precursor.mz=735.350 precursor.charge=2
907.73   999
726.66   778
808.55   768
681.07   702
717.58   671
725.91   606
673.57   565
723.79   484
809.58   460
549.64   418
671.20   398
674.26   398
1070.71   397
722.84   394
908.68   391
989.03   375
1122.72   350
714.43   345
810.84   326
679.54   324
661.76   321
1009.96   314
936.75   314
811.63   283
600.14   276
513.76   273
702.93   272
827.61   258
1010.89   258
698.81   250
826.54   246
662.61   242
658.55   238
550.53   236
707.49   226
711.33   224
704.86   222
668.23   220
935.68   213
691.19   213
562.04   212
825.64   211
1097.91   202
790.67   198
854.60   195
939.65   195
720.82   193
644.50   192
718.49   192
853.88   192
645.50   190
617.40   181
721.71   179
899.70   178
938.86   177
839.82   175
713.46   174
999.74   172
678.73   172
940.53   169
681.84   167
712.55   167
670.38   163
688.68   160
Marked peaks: 644.50 = b6-H2O, 679.54 = y5, 726.66 = precursor-H2O 2+, 808.55 = y6, 809.58 = y6 isotope, 907.73 = y7, 908.68 = y7 isotope, 1070.71 = y8
Sequences that fit:
1. LDGNYVEEEVFR | 99%
Mods: none; Chemical formula: C65H96N16O23; Intensity explained: 22%; Measured neutral mass: 1468.685 Da; Residues the ladder does not order: L1-N4, E8-R12

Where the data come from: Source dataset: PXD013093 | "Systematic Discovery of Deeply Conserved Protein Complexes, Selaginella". Origin (species): Selaginella moellendorffii. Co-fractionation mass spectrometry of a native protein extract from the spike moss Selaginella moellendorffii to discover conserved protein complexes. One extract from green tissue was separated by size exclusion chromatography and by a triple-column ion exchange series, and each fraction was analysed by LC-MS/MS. Recorded for this sample: run type: fraction series; material: green tissue; extract: native protein extract, size exclusion chromatography; fraction: SEC fraction 06. Enzymatic digestion was performed using trypsin. Spectra were acquired on Orbitrap Fusion Lumos. Expect fragment mass errors of up to 0.5 m/z.